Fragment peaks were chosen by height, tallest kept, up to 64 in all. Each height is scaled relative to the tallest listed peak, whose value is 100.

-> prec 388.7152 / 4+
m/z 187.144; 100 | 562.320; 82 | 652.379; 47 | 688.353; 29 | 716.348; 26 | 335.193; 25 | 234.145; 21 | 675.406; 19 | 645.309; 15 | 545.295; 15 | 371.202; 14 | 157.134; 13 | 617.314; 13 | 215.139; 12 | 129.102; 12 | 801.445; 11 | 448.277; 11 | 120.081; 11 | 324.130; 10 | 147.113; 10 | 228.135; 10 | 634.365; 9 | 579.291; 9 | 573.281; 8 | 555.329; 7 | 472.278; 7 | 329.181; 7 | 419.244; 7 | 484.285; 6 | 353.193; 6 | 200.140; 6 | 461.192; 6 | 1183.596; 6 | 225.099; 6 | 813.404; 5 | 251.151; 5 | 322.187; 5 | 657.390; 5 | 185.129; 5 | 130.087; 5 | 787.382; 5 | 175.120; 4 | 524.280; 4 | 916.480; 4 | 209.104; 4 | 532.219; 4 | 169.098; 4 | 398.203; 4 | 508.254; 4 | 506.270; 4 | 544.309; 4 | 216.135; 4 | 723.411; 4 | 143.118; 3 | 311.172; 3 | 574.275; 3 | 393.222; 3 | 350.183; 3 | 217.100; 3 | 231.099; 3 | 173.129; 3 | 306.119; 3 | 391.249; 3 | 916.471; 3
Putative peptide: LAAIHADHAPAIHSK
Probability correct: 0.99
Modifications: none
Error: -0.0 ppm
Matched intensity: 29%
Cleavages seen: 9 of 14
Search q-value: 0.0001
Protein: Spectrin alpha chain isoform X1 (LOC113494614, A0A7E5VKL6)
Position in protein: 325-339
Measured neutral mass: 1550.832 Da
Stretches of unproven order: L1-A2, A3-I4, H5-H8
Peak labels: 129.102 [y1-H2O], 130.087 [y1-NH3], 147.113 [y1], 157.134 [a2], 185.129 [b2], 216.135 [y2-H2O], 234.145 [y2], 322.187 [int. AIH], 324.130 [int. HAD], 353.193 [y3-H2O], 371.202 [y3], 393.222 [int. AAIH], 419.244 [int. PAIH], 461.192 [int. HADH], 484.285 [y4], 506.270 [int. PAIHS], 555.329 [y5], 634.365 [y6-H2O], 652.379 [y6], 723.411 [y7], 1183.596 [y11]

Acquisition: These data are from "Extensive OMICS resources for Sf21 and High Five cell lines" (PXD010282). The study's record names Spodoptera frugiperda and Trichoplusia ni. Conditions of this sample: strain: High Five; material: cells; extract: tryptic peptides, high pH reversed-phase prefractionated; method: MaxQuant Andromeda peak list, HCD FTMS. The proteins underwent trypsin digestion. The software merged each recognised isotope cluster into one peak at charge 1.